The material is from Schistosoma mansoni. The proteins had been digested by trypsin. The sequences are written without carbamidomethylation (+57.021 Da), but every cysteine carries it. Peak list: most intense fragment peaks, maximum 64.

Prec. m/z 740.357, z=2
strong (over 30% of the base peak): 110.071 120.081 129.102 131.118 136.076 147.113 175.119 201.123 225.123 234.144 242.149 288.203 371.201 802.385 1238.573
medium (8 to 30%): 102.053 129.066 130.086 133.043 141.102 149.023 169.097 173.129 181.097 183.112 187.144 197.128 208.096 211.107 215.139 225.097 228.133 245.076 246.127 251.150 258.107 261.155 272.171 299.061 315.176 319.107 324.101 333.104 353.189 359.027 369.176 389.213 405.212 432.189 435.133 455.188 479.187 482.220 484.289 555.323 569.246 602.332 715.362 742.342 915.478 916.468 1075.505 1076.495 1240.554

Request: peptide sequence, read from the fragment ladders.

Neutral precursor mass: 1478.699 Da, from m/z 740.357 at charge 2+.

y series, reading in from the C-terminus, initial value water plus a proton (19.018):
y1 147.113: +128.095 = K
y2 234.144: +87.031 = S
y3 371.201: +137.057 = H
y4 484.289: +113.088 = L/I
y5 555.323: +71.034 = A
y6 715.362: +160.039 = C(+57.02)
y7 802.385: +87.023 = S
y8 915.478: +113.093 = L/I
y9 1075.505: +160.027 = C(+57.02)
y10 1238.573: +163.068 = Y
MH+ exceeds the last y ion by 241.13, corresponding to a gap that may be L/I + Q (this step gives no order)

b series, N-terminal end first, starting from the mass of a proton (1.007):
b2 242.149: +241.142 = a gap that may be L/I + Q (this step gives no order)
b3 405.212: +163.063 = Y

These steps get as far as <241.142>YCLSCALHSK, leaving the gaps open. L is written for L/I.

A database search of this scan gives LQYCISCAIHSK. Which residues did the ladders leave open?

241.142 = LQ (calculated 241.143)
The peptide's calculated mass is 1478.701 Da.

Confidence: 99%
Peak labels:
147.113 → y1 +K
234.144 → y2 +S
371.201 → y3 +H
484.289 → y4 +I
555.323 → y5 +A
715.362 → y6 +C
802.385 → y7 +S
915.478 → y8 +I
1075.505 → y9 +C
1238.573 → y10 +Y
242.149 → b2 +LQ
405.212 → b3 +Y
129.102 → y1-H2O
130.086 → y1-NH3
353.189 → y3-H2O
225.123 → b2-NH3
173.129 → internal-IS-CO
183.112 → internal-IS-H2O
201.123 → internal-IS
225.097 → internal-HS
251.150 → internal-IH
319.107 → internal-SCA
324.101 → internal-YC
432.189 → internal-ISCA
482.220 → internal-CAIH
110.071 → H immonium
133.043 → C(cam) immonium
136.076 → Y immonium